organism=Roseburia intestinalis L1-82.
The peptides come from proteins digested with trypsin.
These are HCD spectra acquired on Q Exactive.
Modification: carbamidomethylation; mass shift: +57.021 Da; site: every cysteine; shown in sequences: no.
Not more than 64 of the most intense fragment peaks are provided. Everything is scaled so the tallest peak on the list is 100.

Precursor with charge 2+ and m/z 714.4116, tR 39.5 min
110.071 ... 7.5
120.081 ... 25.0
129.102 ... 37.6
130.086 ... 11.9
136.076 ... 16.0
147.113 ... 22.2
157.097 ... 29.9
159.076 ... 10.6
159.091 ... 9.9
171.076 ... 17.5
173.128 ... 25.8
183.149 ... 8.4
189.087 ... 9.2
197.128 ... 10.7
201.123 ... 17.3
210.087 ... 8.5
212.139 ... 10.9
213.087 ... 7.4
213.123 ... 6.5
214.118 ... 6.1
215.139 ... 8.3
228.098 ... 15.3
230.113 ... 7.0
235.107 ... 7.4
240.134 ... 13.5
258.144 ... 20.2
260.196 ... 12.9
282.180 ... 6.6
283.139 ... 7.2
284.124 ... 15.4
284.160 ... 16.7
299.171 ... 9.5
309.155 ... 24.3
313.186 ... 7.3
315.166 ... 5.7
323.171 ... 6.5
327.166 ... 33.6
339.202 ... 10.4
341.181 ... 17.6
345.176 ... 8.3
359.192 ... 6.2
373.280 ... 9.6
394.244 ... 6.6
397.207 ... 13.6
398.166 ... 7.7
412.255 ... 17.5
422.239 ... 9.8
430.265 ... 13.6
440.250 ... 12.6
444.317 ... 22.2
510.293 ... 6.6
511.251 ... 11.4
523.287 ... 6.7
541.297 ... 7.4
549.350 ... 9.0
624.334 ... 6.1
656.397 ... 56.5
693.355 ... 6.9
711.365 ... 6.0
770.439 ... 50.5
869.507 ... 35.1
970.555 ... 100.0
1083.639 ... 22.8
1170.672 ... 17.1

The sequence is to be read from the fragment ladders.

The precursor ion (m/z 714.4116, charge 2+) has a neutral mass of 1426.809 Da.

Stepping through the y ions from the C-terminus, beginning from water plus a proton (19.018):
y1 147.113: +128.095 = K
y2 260.196: +113.083 = L/I
y3 373.280: +113.084 = L/I
y4 444.317: +71.037 = A
y6 656.397: +212.080 = a gap (could be D + P, in either order)
y7 770.439: +114.042 = N
y8 869.507: +99.068 = V
y9 970.555: +101.048 = T
y10 1083.639: +113.084 = L/I
y11 1170.672: +87.033 = S
MH+ exceeds the last y ion by 257.14, corresponding to a gap (could be E + K, or R + T, in either order)

We read the b series from the N-terminus, starting from a proton (1.007):
b? 157.097: +156.090 = a gap (could be R, or G + V, in either order)
b? 258.144: +101.047 = T
b? 345.176: +87.032 = S

Sequence with mass gaps: <gap 156.090>TSLTVN<gap 212.080>ALLK. Read L as L or I.

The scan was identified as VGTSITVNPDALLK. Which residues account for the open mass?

- VG: calculated 156.090, observed 156.090
- PD: calculated 212.080, observed 212.080
The peptide's calculated mass is 1426.803 Da.

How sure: 0.99
Peak labels:
129.10	a2
130.09	y1-NH3
147.11	y1
157.10	b2
159.08	internal GT
171.08	internal TS-H2O
173.13	internal SI-CO
189.09	internal TS
197.13	internal IT-H2O
201.12	internal SI
213.09	internal PD
214.12	internal VN
215.14	internal IT
240.13	b3-H2O
258.14	b3
260.20	y2
284.12	internal PDA
315.17	internal TVN
327.17	b4-H2O
345.18	b4
359.19	internal GTSI
373.28	y3
397.21	internal PDAL
398.17	internal NPDA
440.25	b5-H2O
444.32	y4
510.29	internal PDALL
541.30	b6-H2O
656.40	y6
770.44	y7
869.51	y8
970.56	y9
1083.64	y10
1170.67	y11